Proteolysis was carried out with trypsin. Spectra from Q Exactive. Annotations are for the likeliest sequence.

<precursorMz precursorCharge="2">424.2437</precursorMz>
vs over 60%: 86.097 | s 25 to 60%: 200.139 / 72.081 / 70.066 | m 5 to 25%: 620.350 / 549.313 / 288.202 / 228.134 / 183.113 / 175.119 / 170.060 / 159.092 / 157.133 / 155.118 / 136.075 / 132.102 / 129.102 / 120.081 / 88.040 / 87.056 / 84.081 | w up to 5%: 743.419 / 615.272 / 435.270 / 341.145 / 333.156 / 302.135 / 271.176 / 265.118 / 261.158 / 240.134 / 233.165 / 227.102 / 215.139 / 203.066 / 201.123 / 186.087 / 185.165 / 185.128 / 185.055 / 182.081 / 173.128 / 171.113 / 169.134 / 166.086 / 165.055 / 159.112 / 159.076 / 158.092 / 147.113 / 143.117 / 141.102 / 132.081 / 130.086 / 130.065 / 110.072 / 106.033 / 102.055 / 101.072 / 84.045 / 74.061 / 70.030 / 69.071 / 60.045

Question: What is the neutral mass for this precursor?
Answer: First m/z − 1.00728, then × 2: 846.473 Da.

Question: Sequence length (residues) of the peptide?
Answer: Residue count: 7.

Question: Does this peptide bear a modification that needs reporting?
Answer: None.

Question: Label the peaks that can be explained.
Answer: 175.119: y1 | 288.202: y2 | 435.270: y3 | 549.313: y4 | 620.350: y5 | 228.134: b2 | 158.092: y1-NH3 | 87.056: a1 | 200.139: a2 | 271.176: a3 | 157.133: LA-CO internal | 185.128: LA internal | 186.087: AN internal | 233.165: FI-CO internal | 261.158: FI internal | 333.156: ANF internal | 86.097: imm. L/I | 120.081: imm. F

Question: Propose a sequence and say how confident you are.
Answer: {"NLANFIR": "99%"}

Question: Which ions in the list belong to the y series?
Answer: y1, y2, y3, y4 and y5.

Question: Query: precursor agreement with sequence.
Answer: The theoretical m/z is 424.2429, which gives an error of +2.0 ppm.

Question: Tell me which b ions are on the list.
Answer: b2.

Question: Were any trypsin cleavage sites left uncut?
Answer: Zero missed sites.